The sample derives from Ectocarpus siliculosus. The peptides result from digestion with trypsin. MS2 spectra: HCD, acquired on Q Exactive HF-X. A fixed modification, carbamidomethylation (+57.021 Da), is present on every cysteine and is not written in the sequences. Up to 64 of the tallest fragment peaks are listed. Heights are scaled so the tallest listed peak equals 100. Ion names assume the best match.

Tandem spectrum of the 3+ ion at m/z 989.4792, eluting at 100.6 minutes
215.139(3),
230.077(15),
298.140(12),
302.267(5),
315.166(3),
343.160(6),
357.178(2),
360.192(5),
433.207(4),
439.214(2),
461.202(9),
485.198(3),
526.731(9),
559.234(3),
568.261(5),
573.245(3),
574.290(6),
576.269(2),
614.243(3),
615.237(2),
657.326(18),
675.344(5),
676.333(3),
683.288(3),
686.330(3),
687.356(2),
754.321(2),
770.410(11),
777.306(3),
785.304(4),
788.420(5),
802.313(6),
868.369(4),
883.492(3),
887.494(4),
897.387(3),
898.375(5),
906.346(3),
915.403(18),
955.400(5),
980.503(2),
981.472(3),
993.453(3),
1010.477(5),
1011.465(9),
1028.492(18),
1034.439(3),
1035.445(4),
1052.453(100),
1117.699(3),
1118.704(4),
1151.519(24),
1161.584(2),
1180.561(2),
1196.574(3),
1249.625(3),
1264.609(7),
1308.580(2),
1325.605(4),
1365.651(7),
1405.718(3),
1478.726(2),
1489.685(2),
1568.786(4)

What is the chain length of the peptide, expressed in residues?
It has 26 residues.

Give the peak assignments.
215.139  internal LT
230.077  b2
298.140  internal PAE
315.166  a3
343.160  b3
357.178  internal DQI
439.214  y3
461.202  internal PAEY
485.198  internal PSNAD
526.731  y9^2+
559.234  b5
568.261  y4
574.290  internal PAEYL
576.269  y10^2+
614.243  internal PSNADE
683.288  y5
754.321  y6
785.304  b7-17
802.313  b7
868.369  y7
897.387  b8-18
898.375  b8-17
915.403  b8
955.400  y8
1010.477  b9-18
1011.465  b9-17
1028.492  b9
1034.439  y9-18
1035.445  y9-18 iso1
1052.453  y9
1151.519  y10
1196.574  b11
1264.609  y11
1308.580  b12-17
1325.605  b12
1365.651  y12
1478.726  y13

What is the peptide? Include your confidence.
DNIDTDQIIPAEYLTLVPSNADEYEK
Estimated confidence: 99%

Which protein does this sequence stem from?
3-isopropylmalate dehydratase (Esi_0069_0026, D8LRK8), residues 85 to 110.